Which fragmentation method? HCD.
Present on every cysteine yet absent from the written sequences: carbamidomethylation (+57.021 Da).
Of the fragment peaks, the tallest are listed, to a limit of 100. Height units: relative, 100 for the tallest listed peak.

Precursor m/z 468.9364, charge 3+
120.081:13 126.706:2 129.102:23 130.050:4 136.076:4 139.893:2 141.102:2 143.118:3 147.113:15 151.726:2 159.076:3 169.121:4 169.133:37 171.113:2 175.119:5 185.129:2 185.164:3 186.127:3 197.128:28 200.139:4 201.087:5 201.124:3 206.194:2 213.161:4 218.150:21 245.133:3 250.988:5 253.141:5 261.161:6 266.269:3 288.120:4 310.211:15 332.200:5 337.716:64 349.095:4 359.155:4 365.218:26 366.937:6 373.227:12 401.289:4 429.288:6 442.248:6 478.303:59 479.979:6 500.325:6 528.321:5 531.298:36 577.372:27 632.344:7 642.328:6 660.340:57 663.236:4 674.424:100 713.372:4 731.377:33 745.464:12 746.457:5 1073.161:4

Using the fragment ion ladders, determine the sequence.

Neutral precursor mass: 1403.787 Da, from m/z 468.9364 at charge 3+.

y series from the C-terminal end, starting value H2O + H+ (19.018):
y1 147.113: +128.095 = K
y2 218.150: +71.037 = A
y3 365.218: +147.068 = F
y4 478.303: +113.085 = L/I
y5 577.372: +99.069 = V
y6 674.424: +97.052 = P
y7 745.464: +71.040 = A
Intact peptide (MH+) less the final y ion: 659.33 = an unread stretch

The b ladder begins at 1.007 (a proton) and is read from the N-terminus:
b 373.227: +372.220 = an unread stretch
b 531.298: +158.071 = a gap that could be A + S, or G + T
b 660.340: +129.042 = E
b 731.377: +71.037 = A

Combined: <gap 372.220><gap 158.071>EAPVLFAK. These steps give only the mass of each gap. Each L may be isoleucine.

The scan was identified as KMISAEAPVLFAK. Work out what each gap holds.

KMI weighs 372.220, for the gap of 372.220.
SA weighs 158.069, for the gap of 158.071.
The peptide's calculated mass is 1403.785 Da.

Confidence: near certain
Labelled peaks: 120.081 -> immonium F, 129.102 -> y1-H2O, 147.113 -> y1, 159.076 -> int. SA, 169.133 -> int. PV-CO, 185.164 -> int. VL-CO, 197.128 -> int. PV, 200.139 -> y2-H2O, 201.087 -> int. AE, 201.124 -> y2-NH3, 213.161 -> int. VL, 218.150 -> y2, 245.133 -> int. MI, 261.161 -> int. LF, 288.120 -> int. SAE, 310.211 -> int. PVL, 332.200 -> int. LFA, 337.716 -> y6^2, 359.155 -> int. SAEA, 365.218 -> y3, 373.227 -> b3, 442.248 -> b4-H2O, 478.303 -> y4, 528.321 -> int. PVLFA, 531.298 -> b5, 577.372 -> y5, 632.344 -> a6, 642.328 -> b6-H2O, 660.340 -> b6, 674.424 -> y6, 713.372 -> b7-H2O, 731.377 -> b7, 745.464 -> y7